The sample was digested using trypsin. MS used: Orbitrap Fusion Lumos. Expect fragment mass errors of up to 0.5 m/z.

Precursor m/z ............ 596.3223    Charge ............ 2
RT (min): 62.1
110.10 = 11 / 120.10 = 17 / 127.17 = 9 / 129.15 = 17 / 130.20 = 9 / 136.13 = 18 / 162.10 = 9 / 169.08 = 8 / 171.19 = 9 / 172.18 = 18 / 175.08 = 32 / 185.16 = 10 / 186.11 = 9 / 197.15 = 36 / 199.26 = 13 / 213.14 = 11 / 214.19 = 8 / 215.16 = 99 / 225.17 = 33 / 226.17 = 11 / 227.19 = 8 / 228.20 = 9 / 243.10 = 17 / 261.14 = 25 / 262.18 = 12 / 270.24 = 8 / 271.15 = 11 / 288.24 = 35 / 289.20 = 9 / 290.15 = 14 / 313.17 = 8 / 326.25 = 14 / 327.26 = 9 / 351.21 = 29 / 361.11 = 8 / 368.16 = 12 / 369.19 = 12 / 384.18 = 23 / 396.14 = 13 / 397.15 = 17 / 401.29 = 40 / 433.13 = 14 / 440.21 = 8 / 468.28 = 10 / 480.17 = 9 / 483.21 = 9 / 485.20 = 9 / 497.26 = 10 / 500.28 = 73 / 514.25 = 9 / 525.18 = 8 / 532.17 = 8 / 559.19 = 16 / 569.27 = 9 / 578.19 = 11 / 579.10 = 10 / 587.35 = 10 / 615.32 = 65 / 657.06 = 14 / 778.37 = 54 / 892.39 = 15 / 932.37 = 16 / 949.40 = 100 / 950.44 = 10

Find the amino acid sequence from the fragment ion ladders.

With a charge of 2+, the precursor at m/z 596.3223 amounts to 1190.630 Da as a neutral molecule.

y series, C-terminal residue first, counted from water plus a proton (19.018):
y1 175.08: +156.06 = R
y2 288.24: +113.16 = L/I
y3 401.29: +113.05 = L/I
y4 500.28: +98.99 = V
y5 615.32: +115.04 = D
y6 778.37: +163.05 = Y
y7 892.39: +114.02 = N
y8 949.40: +57.01 = G
Beyond the last y ion, up to the whole peptide (MH+): 242.24 = a mass that would fit E + L/I, or K/Q + N

What the steps support is <242.24>GNYDVLLR; they leave the rest open. Any L could be I.

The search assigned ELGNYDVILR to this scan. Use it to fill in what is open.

EL accounts for the 242.24 gap (calc. 242.127).
Whole peptide: calculated 1190.630 Da, measured 1190.630.

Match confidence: 99%
Marked peaks: 175.08 -> y1, 288.24 -> y2, 401.29 -> y3, 500.28 -> y4, 615.32 -> y5, 778.37 -> y6, 892.39 -> y7, 949.40 -> y8, 532.17 -> y9^2, 243.10 -> b2, 271.15 -> y2-NH3, 384.18 -> y3-NH3, 932.37 -> y8-NH3, 396.14 -> b4-H2O, 397.15 -> b4-NH3, 559.19 -> b5-H2O, 215.16 -> a2, 587.35 -> precursor-H2O^2, 136.13 -> imm. Y, 950.44 -> y8 isotope